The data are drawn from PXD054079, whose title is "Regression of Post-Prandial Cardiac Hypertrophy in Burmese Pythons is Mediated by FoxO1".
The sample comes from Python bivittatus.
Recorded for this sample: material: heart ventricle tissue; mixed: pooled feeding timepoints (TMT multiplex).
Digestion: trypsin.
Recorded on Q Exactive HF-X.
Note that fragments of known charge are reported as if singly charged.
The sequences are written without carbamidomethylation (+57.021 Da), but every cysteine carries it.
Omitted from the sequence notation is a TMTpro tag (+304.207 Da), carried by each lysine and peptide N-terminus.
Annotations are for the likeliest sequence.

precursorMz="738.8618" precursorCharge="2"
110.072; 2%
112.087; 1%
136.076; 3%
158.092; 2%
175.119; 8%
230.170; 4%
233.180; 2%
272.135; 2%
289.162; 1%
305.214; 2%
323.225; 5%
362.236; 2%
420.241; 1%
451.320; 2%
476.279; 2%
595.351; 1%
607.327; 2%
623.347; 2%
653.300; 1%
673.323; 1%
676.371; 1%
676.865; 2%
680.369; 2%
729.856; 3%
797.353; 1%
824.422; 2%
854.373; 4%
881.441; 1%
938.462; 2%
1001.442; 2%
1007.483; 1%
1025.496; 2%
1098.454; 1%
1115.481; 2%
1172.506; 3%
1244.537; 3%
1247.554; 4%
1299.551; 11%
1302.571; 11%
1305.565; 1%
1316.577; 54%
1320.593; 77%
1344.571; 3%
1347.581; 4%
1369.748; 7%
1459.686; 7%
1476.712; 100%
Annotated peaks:
175.119 y1
289.162 y2
653.300 y6
797.353 y8
854.373 y9
1001.442 y10
1115.481 y11
362.236 b1
476.279 b2
623.347 b3
680.369 b4
824.422 b6
881.441 b7
938.462 b8
1025.496 b9
158.092 y1-NH3
272.135 y2-NH3
1098.454 y11-NH3
1007.483 b9-H2O
595.351 a3
729.856 precursor-H2O^2
1476.712 precursor
112.087 R-NH3 immonium
136.076 Y immonium
305.214 tag ion
Ranking:
1. GNFGGSGGSYNR: high, 99%
Formula: C56[13C]7H94N18[15N]2O21; Calculated mass: 1475.7078 Da; Precursor mass error: +0.8 ppm; Intensity explained: 42%; Bonds covered: 10 of 11; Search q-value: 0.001; Source protein: Heterogeneous nuclear ribonucleoprotein A3 isoform X1 (HNRNPA3, A0A9F2PMA5); Position in protein: 224-235; Organism: Python bivittatus; Residues whose order the peaks leave open: G5-S6